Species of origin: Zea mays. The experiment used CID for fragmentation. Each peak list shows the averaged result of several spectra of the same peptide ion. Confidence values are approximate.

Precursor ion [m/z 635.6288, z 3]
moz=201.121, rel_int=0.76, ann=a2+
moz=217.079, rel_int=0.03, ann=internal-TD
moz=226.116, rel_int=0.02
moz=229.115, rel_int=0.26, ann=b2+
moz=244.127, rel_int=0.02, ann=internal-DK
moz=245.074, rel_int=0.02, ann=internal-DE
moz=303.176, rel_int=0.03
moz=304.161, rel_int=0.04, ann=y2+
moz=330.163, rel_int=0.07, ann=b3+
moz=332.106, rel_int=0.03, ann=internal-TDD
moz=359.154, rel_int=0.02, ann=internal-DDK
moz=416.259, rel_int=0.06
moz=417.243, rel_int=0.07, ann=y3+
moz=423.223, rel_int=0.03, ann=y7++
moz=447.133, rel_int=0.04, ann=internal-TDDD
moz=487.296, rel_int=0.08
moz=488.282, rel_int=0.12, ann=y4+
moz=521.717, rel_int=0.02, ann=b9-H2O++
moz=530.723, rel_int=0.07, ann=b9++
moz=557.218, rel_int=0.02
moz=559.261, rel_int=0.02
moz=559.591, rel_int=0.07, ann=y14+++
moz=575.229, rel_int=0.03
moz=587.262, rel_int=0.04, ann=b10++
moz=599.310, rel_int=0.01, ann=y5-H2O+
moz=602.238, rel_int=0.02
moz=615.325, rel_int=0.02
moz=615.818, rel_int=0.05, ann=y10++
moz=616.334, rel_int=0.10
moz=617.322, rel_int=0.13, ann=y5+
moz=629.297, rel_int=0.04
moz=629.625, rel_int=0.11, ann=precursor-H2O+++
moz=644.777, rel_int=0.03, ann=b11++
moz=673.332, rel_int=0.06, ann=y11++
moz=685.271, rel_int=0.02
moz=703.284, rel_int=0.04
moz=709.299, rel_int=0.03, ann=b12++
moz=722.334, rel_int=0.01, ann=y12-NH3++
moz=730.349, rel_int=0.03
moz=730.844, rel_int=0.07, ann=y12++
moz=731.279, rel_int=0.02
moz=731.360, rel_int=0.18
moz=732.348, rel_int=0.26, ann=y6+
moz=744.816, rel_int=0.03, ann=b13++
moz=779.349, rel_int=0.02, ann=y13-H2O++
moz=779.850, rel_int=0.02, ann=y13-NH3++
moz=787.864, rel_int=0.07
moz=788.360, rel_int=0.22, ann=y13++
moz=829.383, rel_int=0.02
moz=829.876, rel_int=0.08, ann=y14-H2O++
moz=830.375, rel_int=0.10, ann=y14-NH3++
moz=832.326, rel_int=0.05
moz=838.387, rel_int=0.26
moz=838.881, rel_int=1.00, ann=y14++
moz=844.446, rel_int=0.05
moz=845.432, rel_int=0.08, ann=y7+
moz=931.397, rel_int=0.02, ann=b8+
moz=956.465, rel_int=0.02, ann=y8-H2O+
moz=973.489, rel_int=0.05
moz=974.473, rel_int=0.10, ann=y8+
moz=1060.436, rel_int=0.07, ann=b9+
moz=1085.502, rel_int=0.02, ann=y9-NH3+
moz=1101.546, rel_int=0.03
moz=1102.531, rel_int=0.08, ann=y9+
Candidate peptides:
* DITDDDKQELDEALQ[Deamidated]R | near certain
Mods: deamidation on Q15 | Elemental formula: C77H125N21O35 | Bonds covered: 13 of 15 | Protein's organism: Zea mays | Order not fixed by the main ion series: D1-I2, Q15-R16